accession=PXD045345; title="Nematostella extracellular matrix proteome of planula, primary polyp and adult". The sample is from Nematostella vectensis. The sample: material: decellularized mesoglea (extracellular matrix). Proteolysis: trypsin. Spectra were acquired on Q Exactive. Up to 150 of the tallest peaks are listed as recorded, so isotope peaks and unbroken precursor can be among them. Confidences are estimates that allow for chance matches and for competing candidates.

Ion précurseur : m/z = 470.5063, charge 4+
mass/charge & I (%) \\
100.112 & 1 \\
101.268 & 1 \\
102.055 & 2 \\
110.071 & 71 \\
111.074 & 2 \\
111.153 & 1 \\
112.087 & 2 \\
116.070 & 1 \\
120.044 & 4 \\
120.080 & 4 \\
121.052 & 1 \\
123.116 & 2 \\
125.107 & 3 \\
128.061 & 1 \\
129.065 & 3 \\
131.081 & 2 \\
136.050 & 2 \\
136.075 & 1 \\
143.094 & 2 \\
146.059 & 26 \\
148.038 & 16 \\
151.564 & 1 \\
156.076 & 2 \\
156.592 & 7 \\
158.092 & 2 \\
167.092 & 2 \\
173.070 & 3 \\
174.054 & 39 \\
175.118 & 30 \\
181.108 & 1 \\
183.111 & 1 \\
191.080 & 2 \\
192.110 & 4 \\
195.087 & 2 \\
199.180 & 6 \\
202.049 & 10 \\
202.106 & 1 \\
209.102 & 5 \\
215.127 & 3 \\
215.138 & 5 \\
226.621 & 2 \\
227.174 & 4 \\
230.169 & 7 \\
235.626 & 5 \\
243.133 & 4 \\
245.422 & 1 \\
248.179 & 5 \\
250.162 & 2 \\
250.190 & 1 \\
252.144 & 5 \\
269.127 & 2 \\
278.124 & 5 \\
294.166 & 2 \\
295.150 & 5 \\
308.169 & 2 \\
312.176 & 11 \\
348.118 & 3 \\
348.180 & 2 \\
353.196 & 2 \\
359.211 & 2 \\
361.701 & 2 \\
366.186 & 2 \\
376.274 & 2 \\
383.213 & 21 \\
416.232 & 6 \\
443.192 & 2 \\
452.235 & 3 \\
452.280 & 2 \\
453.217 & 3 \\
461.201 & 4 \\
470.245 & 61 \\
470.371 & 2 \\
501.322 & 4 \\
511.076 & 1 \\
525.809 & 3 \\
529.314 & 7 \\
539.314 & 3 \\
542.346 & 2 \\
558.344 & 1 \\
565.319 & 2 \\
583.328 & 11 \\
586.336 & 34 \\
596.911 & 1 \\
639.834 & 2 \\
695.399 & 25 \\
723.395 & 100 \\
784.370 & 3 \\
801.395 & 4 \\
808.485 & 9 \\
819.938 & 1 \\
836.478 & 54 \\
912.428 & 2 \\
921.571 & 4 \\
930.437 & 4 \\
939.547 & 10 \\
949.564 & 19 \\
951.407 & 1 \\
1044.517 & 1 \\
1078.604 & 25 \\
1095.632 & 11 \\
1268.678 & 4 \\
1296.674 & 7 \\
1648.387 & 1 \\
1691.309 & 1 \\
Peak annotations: y1 +R = 175.118, y2 +H = 312.176, y2 2+ = 156.592, y3 +A = 383.213, y3 2+ = 192.110, y4 2+ +S = 235.626, y5 +I = 583.328, y6 +W[Dioxidation] = 801.395, y7 +E = 930.437, b1 +[TMT6plex]-E = 359.211, b2 +G = 416.232, b3 +L = 529.314, b4 +G = 586.336, b5 +H = 723.395, b6 +L = 836.478, b7 +L = 949.564, b8 +E = 1078.604, b9 +W[Dioxidation] = 1296.674, y1-NH3 = 158.092, y2-H2O = 294.166, y2-NH3 = 295.150, y3-NH3 = 366.186, y4-H2O = 452.235, y4-NH3 = 453.217, y4-H2O 2+ = 226.621, y5-H2O = 565.319, y6-NH3 = 784.370, y7-H2O = 912.428, b5-H2O 2+ = 353.196, b9-H2O 2+ = 639.834, a3 = 501.322, a4 = 558.344, a5 = 695.399, a6 = 808.485, a7 = 921.571, a9 = 1268.678, internal GH-CO = 167.092, internal AH-CO = 181.108, internal GH = 195.087, internal LL-CO = 199.180, internal AH = 209.102, internal LE-CO = 215.138, internal LL = 227.174, internal LE = 243.133, internal LGH = 308.169, internal EW[Dioxidation] = 348.118, internal LEW[Dioxidation]-H2O = 443.192, internal LEW[Dioxidation] = 461.201, imm. E = 102.055, imm. H = 110.071, imm. R-NH3 = 112.087, whole tag = 230.169, imm. H isotope = 111.074
Peptide call: [TMT6plex]-EGLGHLLEW[Dioxidation]ISAHR
Conf.: fairly high
Other possibilities: none close
Molecular formula: C81[13C]4H132N23[15N]O24
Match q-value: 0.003
From protein: Decapping nuclease (NEMVEDRAFT_v1g143699, A7T2Z4)
Organism: Nematostella vectensis
Precursor neutral mass: 1877.996 Da
Stretches of unproven order: none